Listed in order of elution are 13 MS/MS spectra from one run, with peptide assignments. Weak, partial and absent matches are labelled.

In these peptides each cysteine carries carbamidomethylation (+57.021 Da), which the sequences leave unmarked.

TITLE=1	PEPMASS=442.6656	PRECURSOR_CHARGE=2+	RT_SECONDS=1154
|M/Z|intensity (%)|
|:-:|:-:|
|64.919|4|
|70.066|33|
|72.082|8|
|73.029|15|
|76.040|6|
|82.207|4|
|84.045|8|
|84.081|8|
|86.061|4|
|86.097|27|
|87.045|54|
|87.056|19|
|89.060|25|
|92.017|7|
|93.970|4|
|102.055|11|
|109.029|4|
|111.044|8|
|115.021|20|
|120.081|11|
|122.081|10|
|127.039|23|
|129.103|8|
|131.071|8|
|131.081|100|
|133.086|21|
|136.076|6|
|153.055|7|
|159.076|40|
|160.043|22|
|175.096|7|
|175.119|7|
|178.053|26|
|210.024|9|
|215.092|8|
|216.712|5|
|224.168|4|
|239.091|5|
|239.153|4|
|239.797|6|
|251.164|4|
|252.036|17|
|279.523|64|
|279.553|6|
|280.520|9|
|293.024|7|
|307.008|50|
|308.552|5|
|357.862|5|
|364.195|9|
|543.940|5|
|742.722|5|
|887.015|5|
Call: not identified

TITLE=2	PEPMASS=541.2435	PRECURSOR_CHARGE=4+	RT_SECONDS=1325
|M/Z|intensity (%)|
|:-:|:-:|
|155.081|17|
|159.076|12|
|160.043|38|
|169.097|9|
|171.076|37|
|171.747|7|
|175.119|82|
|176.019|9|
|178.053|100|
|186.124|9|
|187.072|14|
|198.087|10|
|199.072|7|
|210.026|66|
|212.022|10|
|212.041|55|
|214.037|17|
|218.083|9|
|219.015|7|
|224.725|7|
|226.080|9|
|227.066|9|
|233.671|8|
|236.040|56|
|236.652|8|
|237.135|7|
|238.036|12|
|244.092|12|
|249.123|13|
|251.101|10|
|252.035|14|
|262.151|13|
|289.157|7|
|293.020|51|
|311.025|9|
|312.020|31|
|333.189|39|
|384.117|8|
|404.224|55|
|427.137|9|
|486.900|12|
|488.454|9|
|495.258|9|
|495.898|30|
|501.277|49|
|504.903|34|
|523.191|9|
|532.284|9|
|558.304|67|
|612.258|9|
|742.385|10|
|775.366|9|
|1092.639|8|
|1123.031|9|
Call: GKCEHLQDYQDTEGPAASR (90%)
Mods: only the fixed ones | Formula: C88H136N28O34S | Matched intensity: 29% | Bond coverage: 8 of 18
Assigned peaks: [(175.119, "y1"), (558.304, "y6"), (404.224, "y4"), (501.277, "y5"), (333.189, "y3"), (262.151, "y2"), (186.124, "b2"), (169.097, "b2-NH3"), (612.258, "b5"), (427.137, "internal CEH")]

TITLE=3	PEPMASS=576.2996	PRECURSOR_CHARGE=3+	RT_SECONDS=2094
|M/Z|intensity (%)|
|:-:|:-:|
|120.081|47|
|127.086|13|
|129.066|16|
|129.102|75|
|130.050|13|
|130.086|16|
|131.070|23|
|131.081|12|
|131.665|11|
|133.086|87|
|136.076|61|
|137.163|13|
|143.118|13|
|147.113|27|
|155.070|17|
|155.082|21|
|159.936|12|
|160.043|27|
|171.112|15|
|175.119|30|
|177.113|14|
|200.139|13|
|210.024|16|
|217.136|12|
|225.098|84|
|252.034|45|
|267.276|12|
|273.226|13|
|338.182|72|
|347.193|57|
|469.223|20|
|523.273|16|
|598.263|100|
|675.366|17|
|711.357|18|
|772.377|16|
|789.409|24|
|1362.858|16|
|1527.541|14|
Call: SHLMEIQVNGGTIAEK (99%)
Mods: none | Formula: C73H123N21O25S | Matched intensity: 47% | Bond coverage: 9 of 15
Assigned peaks: [(598.263, "b5"), (225.098, "b2"), (129.102, "y1-H2O"), (338.182, "b3"), (347.193, "y3"), (147.113, "y1"), (789.409, "y8"), (469.223, "b4"), (711.357, "b6"), (675.366, "y7"), (130.086, "y1-NH3"), (772.377, "y8-NH3")]

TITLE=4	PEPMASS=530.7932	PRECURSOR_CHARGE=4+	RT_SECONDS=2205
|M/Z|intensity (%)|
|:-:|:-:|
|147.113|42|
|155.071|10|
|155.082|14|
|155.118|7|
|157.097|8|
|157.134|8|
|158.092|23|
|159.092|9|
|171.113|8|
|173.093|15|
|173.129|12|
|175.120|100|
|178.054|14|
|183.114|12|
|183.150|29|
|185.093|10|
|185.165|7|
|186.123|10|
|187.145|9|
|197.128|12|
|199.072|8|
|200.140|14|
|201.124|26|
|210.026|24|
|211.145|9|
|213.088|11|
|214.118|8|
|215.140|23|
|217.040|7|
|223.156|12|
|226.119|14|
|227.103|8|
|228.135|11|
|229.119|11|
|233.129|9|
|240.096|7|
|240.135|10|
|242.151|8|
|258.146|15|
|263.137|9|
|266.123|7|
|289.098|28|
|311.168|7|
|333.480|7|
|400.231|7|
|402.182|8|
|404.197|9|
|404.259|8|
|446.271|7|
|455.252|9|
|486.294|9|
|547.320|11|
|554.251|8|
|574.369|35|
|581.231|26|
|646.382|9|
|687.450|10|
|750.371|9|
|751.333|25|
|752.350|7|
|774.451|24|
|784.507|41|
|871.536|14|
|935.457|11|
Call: LDQDHAALAAATASPLGITKR (90%)
Mods: none | Formula: C91H154N28O30 | Matched intensity: 33% | Bond coverage: 9 of 20 | From protein: Cytoplasmic polyadenylation element-binding protein 1-B (cpeb1-b, Q52KN7)
Assigned peaks: [(175.120, "y1"), (784.507, "y7"), (574.369, "y5"), (201.124, "a2"), (751.333, "b7"), (158.092, "y1-NH3"), (871.536, "y8"), (229.119, "b2"), (935.457, "b9"), (687.450, "y6"), (404.259, "y3"), (214.118, "internal AAA")]

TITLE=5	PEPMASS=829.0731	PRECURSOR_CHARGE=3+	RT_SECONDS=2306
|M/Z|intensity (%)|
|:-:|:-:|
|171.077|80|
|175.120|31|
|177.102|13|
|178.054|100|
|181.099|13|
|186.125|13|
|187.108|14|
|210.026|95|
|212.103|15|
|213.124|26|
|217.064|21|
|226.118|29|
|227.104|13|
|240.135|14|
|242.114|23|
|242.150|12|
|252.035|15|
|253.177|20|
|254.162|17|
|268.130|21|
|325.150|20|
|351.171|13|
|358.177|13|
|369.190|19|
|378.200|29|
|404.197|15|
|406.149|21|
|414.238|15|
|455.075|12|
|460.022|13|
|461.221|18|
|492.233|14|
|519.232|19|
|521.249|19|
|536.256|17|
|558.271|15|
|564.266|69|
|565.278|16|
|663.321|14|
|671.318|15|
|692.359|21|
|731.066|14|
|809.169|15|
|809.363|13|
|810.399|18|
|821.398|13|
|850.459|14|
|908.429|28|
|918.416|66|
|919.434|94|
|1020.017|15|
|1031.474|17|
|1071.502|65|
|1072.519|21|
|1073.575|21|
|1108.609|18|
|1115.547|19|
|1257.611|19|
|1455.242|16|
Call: (ac)-AVSM(ox)ACARPLISVYSEKGESSGK (90%)
Mods: acetylation on the N-terminus and oxidation on M4 | Formula: C104H173N29O37S2 | Matched intensity: 25% | Bond coverage: 10 of 22 | From protein: Large ribosomal subunit protein uL4A (rpl4-a, P08429)
Assigned peaks: [(564.266, "y6"), (1071.502, "y10"), (378.200, "y4"), (908.429, "y9"), (213.124, "b2"), (692.359, "y7"), (1115.547, "b10"), (1257.611, "y12"), (536.256, "y10++"), (558.271, "b10++"), (1020.017, "y19++"), (187.108, "y2-NH3"), (821.398, "y8"), (186.125, "y2-H2O")]

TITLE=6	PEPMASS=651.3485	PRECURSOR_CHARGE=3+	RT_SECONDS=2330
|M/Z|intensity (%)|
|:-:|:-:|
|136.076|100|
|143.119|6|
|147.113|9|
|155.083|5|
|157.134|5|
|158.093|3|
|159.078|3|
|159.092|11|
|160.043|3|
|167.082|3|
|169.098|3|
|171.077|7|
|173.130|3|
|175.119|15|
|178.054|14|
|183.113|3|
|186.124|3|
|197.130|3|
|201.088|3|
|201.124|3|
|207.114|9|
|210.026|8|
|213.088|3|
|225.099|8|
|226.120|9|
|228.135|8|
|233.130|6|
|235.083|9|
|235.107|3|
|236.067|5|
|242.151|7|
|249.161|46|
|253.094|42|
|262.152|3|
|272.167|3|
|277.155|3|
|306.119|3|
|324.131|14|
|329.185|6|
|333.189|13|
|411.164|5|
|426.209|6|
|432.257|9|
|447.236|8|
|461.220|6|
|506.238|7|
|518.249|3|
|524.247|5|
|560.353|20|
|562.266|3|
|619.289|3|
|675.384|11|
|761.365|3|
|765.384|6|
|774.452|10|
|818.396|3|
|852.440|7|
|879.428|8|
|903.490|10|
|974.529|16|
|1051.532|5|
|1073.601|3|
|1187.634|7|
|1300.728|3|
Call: DHASIQINVAEVDKVTGR (99%)
Mods: none | Formula: C82H138N26O29 | Matched intensity: 47% | Bond coverage: 15 of 17
Assigned peaks: [(253.094, "b2"), (560.353, "y5"), (974.529, "y9"), (175.119, "y1"), (324.131, "b3"), (333.189, "y3"), (675.384, "y6"), (774.452, "y7"), (903.490, "y8"), (432.257, "y4"), (235.083, "b2-H2O"), (228.135, "internal IN"), (225.099, "a2"), (879.428, "b8"), (506.238, "b5-H2O"), (242.151, "internal IQ"), (852.440, "b16-NH3++"), (1187.634, "y11"), (329.185, "y6-H2O++"), (765.384, "b7"), (524.247, "b5"), (411.164, "b4"), (183.113, "internal SI-H2O"), (158.093, "y1-NH3"), (173.130, "internal SI-CO"), (272.167, "y5-NH3++"), (159.078, "internal AS"), (306.119, "b3-H2O"), (1073.601, "y10"), (201.088, "internal AE"), (201.124, "internal SI"), (1300.728, "y12")]

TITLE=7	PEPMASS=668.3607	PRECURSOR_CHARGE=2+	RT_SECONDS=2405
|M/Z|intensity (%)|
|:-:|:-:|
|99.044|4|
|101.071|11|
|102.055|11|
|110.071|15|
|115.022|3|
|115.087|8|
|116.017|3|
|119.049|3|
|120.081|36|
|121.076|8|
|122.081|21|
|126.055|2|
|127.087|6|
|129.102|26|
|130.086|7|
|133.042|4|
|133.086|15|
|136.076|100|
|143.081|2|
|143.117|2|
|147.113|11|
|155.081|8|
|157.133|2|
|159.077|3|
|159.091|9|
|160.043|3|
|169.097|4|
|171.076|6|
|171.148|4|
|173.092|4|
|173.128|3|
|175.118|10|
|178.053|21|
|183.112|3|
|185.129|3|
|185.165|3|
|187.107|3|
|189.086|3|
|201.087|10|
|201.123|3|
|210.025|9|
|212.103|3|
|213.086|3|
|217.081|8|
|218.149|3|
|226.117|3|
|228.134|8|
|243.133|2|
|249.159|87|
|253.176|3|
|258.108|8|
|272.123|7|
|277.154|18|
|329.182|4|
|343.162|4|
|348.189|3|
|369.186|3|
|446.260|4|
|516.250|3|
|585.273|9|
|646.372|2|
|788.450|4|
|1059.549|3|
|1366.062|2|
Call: YIAEAAASIVEAK (99%)
Mods: none | Formula: C60H98N14O20 | Matched intensity: 54% | Bond coverage: 7 of 12
Assigned peaks: [(136.076, "imm. Y"), (249.159, "a2"), (129.102, "y1-H2O"), (277.154, "b2"), (102.055, "imm. E"), (147.113, "y1"), (201.087, "internal AE"), (115.087, "internal AA-CO"), (272.123, "internal AEA"), (130.086, "y1-NH3"), (446.260, "y4"), (329.182, "y3-H2O"), (173.092, "internal AE-CO"), (343.162, "internal AEAA"), (788.450, "y8"), (218.149, "y2"), (201.123, "y2-NH3"), (159.077, "internal AS"), (185.129, "internal IA"), (348.189, "b3"), (143.081, "internal AA"), (646.372, "y6"), (157.133, "internal IA-CO")]

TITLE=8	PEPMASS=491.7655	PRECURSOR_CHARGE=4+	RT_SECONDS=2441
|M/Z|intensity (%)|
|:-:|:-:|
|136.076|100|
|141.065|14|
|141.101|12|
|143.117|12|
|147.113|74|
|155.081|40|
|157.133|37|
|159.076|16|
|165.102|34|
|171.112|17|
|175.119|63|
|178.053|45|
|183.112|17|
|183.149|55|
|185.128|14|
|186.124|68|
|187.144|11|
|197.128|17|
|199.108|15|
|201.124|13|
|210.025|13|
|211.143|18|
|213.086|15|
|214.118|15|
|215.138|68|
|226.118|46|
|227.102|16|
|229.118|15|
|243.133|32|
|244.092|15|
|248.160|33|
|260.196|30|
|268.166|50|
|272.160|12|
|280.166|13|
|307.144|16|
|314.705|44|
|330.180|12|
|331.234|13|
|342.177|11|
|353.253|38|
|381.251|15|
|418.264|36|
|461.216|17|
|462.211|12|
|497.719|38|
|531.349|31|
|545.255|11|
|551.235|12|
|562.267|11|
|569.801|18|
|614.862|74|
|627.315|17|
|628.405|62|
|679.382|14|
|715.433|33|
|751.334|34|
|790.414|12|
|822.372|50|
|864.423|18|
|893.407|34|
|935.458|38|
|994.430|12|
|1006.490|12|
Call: LDQDHAALAAATASPLGITK (99%)
Mods: none | Formula: C85H142N24O29 | Matched intensity: 30% | Bond coverage: 11 of 19 | From protein: Cytoplasmic polyadenylation element-binding protein 1-B (cpeb1-b, Q52KN7)
Assigned peaks: [(147.113, "y1"), (628.405, "y6"), (268.166, "internal PLG"), (314.705, "y6++"), (935.458, "b9"), (418.264, "y4"), (751.334, "b7"), (715.433, "y7"), (248.160, "y2"), (531.349, "y5"), (864.423, "b8"), (214.118, "internal AAA"), (229.118, "b2"), (381.251, "internal PLGI"), (201.124, "a2"), (1006.490, "b10"), (272.160, "internal GIT")]

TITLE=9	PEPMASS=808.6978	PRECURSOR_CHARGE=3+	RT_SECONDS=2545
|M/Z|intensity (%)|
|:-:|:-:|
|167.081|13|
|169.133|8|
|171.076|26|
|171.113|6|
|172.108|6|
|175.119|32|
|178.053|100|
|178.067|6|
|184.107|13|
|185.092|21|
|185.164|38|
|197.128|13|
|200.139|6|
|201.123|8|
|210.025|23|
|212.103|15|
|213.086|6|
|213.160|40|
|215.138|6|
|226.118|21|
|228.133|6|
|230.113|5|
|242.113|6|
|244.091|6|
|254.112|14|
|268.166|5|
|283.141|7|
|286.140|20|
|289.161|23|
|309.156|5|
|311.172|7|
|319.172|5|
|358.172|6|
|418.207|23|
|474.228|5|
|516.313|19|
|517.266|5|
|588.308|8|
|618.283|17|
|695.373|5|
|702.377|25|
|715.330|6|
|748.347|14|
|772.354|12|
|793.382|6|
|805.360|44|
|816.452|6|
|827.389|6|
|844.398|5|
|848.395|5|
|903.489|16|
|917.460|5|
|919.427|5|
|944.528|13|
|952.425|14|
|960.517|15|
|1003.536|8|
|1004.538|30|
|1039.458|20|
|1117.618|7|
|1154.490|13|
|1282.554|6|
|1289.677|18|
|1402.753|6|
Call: QTPSSPVNIAM(ox)QDSFGCAVENR (99%)
Mods: oxidation on M11 | Formula: C99H158N30O37S2 | Matched intensity: 29% | Bond coverage: 12 of 21
Assigned peaks: [(805.360, "y7"), (175.119, "y1"), (289.161, "y2"), (418.207, "y3"), (1039.458, "y9"), (286.140, "y5-NH3++"), (212.103, "b2-H2O"), (952.425, "y8"), (748.347, "y6"), (1154.490, "y10"), (588.308, "y5"), (311.172, "internal PVN"), (793.382, "b8-H2O"), (213.086, "b2-NH3"), (1282.554, "y11"), (230.113, "b2"), (517.266, "y4"), (309.156, "b3-H2O")]

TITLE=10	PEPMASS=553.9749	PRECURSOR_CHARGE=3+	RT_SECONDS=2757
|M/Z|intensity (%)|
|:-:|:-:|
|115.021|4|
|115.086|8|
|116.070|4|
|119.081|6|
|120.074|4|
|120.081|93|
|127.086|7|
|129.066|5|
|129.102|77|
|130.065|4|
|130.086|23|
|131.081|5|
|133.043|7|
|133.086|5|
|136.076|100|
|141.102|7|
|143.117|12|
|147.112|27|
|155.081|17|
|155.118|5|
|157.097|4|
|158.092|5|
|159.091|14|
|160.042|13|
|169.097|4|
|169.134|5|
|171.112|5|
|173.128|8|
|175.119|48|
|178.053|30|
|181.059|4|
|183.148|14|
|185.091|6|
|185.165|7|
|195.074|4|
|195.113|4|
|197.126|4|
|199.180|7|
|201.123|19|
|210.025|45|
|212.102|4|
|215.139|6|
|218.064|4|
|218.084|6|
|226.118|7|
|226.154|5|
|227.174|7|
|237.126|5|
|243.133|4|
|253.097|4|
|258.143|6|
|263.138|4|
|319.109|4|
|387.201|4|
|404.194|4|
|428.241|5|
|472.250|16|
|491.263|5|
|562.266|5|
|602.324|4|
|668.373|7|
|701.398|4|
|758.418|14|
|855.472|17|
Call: KFELSVTPGPLCLAK (90%)
Mods: only the fixed ones | Formula: C76H126N18O21S | Matched intensity: 36% | Bond coverage: 5 of 14
Assigned peaks: [(120.081, "imm. F"), (129.102, "y1-H2O"), (147.112, "y1"), (130.086, "y1-NH3"), (201.123, "y2-NH3"), (855.472, "y8"), (758.418, "y7"), (133.043, "imm. C(cam)"), (428.241, "y8++"), (491.263, "y4"), (387.201, "b3-H2O"), (701.398, "y6")]

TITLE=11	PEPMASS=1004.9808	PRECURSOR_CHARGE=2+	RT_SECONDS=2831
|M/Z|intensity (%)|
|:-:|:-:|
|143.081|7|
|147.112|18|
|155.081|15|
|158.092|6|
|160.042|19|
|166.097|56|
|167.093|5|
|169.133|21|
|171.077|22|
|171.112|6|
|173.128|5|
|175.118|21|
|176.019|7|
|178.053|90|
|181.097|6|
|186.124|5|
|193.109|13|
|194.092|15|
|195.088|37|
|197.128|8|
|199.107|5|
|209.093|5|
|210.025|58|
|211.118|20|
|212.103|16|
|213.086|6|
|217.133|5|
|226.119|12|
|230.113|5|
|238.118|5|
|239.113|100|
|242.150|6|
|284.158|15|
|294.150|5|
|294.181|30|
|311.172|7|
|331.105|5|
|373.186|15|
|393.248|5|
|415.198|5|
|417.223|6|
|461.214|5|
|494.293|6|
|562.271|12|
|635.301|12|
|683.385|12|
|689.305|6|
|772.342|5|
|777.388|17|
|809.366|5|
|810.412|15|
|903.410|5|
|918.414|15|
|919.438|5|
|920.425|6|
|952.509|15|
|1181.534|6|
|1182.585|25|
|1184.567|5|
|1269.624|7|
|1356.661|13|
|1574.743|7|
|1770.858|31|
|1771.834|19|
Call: HTPVSMSSPFQGMQTVFK (99%)
Mods: none | Formula: C89H137N23O26S2 | Matched intensity: 36% | Bond coverage: 10 of 17
Assigned peaks: [(239.113, "b2"), (1770.858, "y16"), (294.181, "y2"), (1182.585, "y10"), (211.118, "a2"), (147.112, "y1"), (284.158, "internal PVS"), (373.186, "internal PFQ"), (810.412, "y7"), (1356.661, "y12"), (635.301, "b6-H2O"), (1269.624, "y11"), (1574.743, "y14"), (494.293, "y4"), (689.305, "internal PFQGMQ"), (1181.534, "b11-H2O"), (417.223, "b4-H2O"), (415.198, "internal PVSM"), (809.366, "b8-H2O"), (393.248, "y3")]

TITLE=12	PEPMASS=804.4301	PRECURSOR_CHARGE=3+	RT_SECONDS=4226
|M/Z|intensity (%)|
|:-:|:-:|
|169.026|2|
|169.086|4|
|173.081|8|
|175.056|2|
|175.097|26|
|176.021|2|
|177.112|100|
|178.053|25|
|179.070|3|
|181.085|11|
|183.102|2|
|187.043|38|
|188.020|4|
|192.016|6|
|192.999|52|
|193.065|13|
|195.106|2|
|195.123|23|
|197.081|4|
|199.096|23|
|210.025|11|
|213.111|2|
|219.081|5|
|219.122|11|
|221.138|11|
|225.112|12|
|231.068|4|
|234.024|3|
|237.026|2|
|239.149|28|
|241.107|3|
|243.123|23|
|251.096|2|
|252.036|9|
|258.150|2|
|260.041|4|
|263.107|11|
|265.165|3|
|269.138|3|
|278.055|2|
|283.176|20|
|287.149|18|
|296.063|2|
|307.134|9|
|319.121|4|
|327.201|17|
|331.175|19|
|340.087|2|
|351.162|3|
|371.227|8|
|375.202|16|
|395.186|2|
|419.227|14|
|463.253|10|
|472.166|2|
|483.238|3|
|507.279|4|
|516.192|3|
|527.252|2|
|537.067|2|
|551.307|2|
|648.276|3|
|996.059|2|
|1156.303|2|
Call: unknown

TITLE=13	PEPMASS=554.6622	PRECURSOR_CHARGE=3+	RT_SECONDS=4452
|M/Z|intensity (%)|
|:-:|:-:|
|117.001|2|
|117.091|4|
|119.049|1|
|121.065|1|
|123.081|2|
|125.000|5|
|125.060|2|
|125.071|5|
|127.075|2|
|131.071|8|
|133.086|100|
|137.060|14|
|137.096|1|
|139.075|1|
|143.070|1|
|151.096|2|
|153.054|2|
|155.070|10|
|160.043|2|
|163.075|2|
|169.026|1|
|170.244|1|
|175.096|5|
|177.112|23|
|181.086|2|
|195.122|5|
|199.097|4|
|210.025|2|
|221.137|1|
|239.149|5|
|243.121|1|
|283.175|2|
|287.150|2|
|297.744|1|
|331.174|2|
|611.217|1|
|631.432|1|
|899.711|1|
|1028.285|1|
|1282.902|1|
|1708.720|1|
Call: unknown

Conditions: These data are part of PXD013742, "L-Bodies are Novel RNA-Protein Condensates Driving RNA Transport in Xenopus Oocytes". Derived from Xenopus laevis. The study isolates L-bodies, RNA-protein condensates involved in RNA localization in Xenopus oocytes, and characterizes their proteome. Cross-linked stage II oocyte lysate was separated by size-exclusion chromatography, and void-volume fraction pools were immunoprecipitated with antibodies against an hnRNP protein or Staufen, or with control IgG, for LC-MS/MS. The sample: material: oocyte lysate, cross-linked, size-exclusion void-volume fractions; time: stage II oocyte; treatment: control IgG immunoprecipitation. The sample was digested using trypsin. Which instrument? Q Exactive.